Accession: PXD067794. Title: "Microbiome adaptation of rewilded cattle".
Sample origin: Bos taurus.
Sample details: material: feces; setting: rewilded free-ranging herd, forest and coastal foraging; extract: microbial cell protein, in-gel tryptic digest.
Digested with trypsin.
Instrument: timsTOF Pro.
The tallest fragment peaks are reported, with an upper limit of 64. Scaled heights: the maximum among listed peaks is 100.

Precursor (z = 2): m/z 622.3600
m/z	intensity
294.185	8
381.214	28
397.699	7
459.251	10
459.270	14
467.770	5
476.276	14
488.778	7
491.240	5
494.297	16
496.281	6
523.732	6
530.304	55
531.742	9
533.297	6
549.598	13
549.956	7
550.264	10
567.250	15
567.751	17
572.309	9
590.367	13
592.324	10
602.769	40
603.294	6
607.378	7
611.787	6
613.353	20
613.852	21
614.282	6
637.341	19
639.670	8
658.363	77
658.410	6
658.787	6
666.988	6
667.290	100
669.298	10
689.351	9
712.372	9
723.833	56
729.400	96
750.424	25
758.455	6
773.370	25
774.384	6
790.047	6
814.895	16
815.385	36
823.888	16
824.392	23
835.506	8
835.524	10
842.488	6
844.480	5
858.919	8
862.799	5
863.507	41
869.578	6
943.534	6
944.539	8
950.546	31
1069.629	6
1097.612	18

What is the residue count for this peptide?
10 amino acid residues.

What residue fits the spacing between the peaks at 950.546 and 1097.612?
Delta = 147.066; match: phenylalanine (F) (residue mass 147.068).

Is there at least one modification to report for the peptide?
Modified: yes (cyclisation to pyroglutamate on the N-terminus).

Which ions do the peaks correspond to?
294.185 y2; 381.214 y3; 494.297 y4; 607.378 y5; 637.341 b5; 750.424 b6; 863.507 b7; 950.546 b8; 1097.612 b9; 613.353 parent-H2O++; 613.852 parent-NH3++

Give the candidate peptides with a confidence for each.
1. (-17.03)-QRQQILLSFK (98%)

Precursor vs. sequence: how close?
Theoretical m/z = 622.3615, thus error = -2.4 ppm.

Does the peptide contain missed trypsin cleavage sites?
Missed cleavages: 1; C-terminal to R2.

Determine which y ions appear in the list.
y2, y3, y4 and y5.